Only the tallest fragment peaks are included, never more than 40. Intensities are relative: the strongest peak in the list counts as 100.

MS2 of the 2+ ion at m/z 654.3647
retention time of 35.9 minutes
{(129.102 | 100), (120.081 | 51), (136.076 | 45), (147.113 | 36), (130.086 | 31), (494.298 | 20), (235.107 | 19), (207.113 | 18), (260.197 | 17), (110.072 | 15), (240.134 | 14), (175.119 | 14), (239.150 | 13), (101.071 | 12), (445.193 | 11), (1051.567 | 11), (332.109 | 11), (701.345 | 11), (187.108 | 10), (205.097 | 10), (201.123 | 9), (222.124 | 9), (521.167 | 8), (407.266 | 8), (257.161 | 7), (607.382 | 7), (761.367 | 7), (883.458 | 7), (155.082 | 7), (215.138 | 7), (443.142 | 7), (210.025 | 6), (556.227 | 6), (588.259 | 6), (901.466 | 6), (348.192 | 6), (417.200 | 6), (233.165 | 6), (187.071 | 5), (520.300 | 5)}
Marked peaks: {"147.113": "y1 +K", "260.197": "y2 +I", "407.266": "y3 +F", "494.298": "y4 +S", "607.382": "y5 +I", "1051.567": "y9", "257.161": "b2 +KQ", "588.259": "b5 +SED", "701.345": "b6 +I", "901.466": "b8 +IS", "129.102": "y1-H2O", "130.086": "y1-NH3", "239.150": "b2-H2O", "240.134": "b2-NH3", "883.458": "b8-H2O", "201.123": "IS internal", "207.113": "SF-CO internal", "235.107": "SF internal", "332.109": "SED internal", "348.192": "ISF internal", "445.193": "SEDI internal", "101.071": "Imm-Q", "120.081": "Imm-F"}
Possible sequences:
1. KQSEDIISFIK (prob. 0.99)
Formula: C59H98N14O19
Calculated mass: 1306.7133 Da
Precursor mass error: +1.2 ppm
Matched intensity: 72%
Backbone bonds with an ion: 7 of 10
Protein match: Dynein axonemal heavy chain 8 (DNAH8, Q96JB1)
Residues: 874-884
Neutral mass: 1306.715 Da

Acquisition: The specimen is from Homo sapiens. Sample details: material: ejaculated spermatozoa. Proteins were subjected to digestion with trypsin. Peptide fragmentation: HCD.